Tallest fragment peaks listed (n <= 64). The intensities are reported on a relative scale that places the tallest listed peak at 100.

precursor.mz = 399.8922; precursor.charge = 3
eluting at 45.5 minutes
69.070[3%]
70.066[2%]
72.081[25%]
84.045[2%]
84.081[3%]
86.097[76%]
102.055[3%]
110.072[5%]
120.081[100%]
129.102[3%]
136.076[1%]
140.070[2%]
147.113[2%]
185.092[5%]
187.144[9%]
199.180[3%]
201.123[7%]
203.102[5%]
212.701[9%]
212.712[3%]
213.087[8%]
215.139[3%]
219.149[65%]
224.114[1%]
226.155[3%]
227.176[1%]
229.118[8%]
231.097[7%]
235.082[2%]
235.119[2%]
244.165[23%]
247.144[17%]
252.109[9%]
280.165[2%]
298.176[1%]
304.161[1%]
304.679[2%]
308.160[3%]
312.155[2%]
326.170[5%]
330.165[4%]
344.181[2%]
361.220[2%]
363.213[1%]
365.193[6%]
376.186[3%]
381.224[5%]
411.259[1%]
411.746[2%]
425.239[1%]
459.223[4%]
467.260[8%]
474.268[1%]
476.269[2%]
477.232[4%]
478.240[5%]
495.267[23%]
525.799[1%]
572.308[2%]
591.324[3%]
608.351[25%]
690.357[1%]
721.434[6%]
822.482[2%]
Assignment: FVETIINHPK [99%]
Formula: C56H88N14O15
Calculated monoisotopic mass: 1196.6554 Da
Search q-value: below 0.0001
Precursor neutral mass: 1196.655 Da
Order taken from the database: none
Marked peaks: 120.081 -> F immonium | 86.097 -> L/I immonium | 219.149 -> a2+ | 72.081 -> V immonium | 608.351 -> y5+ | 495.267 -> y4+ | 244.165 -> y2+ | 247.144 -> b2+ | 252.109 -> NH internal | 187.144 -> TI-CO internal | 229.118 -> VE internal | 467.260 -> y8-H2O++ | 213.087 -> ET-H2O internal | 201.123 -> VE-CO internal | 231.097 -> ET internal | 721.434 -> y6+ | 365.193 -> INH internal | 326.170 -> ETI-H2O internal | 381.224 -> y3+ | 203.102 -> ET-CO internal | 110.072 -> H immonium | 478.240 -> y4-NH3+ | 477.232 -> b4+ | 459.223 -> b4-H2O+ | 330.165 -> VET internal | 215.139 -> TI internal | 84.081 -> K-NH3 immonium | 129.102 -> y1-H2O+ | 376.186 -> b3+ | 226.155 -> y2-H2O+ | 199.180 -> II-CO internal | 591.324 -> y5-NH3+ | 102.055 -> E immonium | 147.113 -> y1+ | 312.155 -> VET-H2O internal | 361.220 -> y6++ | 344.181 -> ETI internal | 411.746 -> y7++ | 822.482 -> y7+ | 84.045 -> E-H2O immonium | 70.066 -> P immonium | 476.269 -> y8++ | 235.119 -> HP internal | 304.679 -> y5++ | 572.308 -> b5-H2O+ | 224.114 -> NH-CO internal | 227.176 -> II internal | 363.213 -> y3-H2O+ | 525.799 -> y9++

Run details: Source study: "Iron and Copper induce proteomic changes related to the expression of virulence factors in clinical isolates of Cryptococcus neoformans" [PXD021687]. Sample species: Cryptococcus neoformans VNI. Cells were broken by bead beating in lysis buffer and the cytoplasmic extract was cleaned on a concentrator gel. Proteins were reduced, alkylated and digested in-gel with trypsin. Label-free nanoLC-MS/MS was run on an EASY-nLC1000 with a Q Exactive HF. The sample: strain: clinical isolate 2807 (VNI); material: cytoplasmic protein extract of yeast cells; medium: minimal medium. Protein cleavage by trypsin. The measurements were made on Q Exactive HF.